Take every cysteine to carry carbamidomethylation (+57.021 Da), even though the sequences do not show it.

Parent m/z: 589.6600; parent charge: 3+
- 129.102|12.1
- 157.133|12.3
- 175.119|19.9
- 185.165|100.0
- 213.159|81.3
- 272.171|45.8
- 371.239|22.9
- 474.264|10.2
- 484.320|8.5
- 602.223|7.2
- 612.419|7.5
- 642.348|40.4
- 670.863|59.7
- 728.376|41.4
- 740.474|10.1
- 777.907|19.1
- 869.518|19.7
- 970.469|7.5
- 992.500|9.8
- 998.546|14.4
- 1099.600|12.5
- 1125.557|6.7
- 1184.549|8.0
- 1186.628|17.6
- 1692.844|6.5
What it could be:
  VLVDGPSTEEQKIVPR | near certain
Mods: none
Calculated mass: 1765.9574 Da
Mass error: +0.4 ppm
Intensity explained: 87%
Backbone bonds with an ion: 14 of 15
Precursor neutral mass: 1765.958 Da
Order not shown by the fragments: V1-L2
Marked peaks: 175.119 y1; 272.171 y2; 371.239 y3; 484.320 y4; 612.419 y5; 740.474 y6; 869.518 y7; 998.546 y8; 1099.600 y9; 1186.628 y10; 642.348 y11++; 670.863 y12++; 728.376 y13++; 777.907 y14++; 213.159 b2; 185.165 a2

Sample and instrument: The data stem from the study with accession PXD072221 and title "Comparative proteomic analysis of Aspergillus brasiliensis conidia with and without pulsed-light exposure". The origin of the sample is Aspergillus brasiliensis CBS 101740. The sample: strain: CBS 101740; material: conidia; treatment: pulsed light; dose: 1.24 J/cm2. Cleaved with trypsin. Note that the instrument was Q Exactive HF.